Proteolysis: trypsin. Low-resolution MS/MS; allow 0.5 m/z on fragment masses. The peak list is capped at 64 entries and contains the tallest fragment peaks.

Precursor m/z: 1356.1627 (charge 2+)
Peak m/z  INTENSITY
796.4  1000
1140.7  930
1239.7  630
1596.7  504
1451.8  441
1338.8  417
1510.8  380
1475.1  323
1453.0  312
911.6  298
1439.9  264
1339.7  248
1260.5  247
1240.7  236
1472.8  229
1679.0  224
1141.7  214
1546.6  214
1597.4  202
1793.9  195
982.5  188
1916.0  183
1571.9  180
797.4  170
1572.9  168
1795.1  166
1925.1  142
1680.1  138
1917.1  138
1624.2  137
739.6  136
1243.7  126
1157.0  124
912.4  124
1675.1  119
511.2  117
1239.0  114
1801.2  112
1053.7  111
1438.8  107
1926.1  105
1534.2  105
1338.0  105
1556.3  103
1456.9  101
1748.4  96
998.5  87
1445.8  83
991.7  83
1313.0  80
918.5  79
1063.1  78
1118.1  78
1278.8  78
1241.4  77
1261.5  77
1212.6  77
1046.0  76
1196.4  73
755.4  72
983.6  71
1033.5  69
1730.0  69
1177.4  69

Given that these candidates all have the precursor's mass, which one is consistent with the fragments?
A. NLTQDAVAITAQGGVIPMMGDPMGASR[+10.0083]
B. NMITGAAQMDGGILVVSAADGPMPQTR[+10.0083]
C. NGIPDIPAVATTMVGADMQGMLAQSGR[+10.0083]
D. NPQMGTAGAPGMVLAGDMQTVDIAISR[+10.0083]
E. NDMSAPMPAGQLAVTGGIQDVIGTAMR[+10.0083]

B fits best.

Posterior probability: 99%
Fragment assignments: y7 796.4; y11 1140.7; y12 1239.7; y14 1451.8; y13 1338.8; y14 M+1 1453.0; y8 911.6; y13 M+1 1339.7; y12 M+1 1240.7; b15 1472.8; y17 1679.0; y11 M+1 1141.7; y18 1793.9; y9 982.5; b20 1916.0; b16 1571.9; y7 M+1 797.4; b16 M+1 1572.9; y18 M+1 1795.1; y19 1925.1; y17 M+1 1680.1; b20 M+1 1917.1; y6 739.6; b13-NH3 1243.7; y8 M+1 912.4; y4 511.2; y10 1053.7; y19 M+1 1926.1; b9 918.5; y9 M+1 983.6; b10 1033.5; b18 1730.0; y24++ 1177.4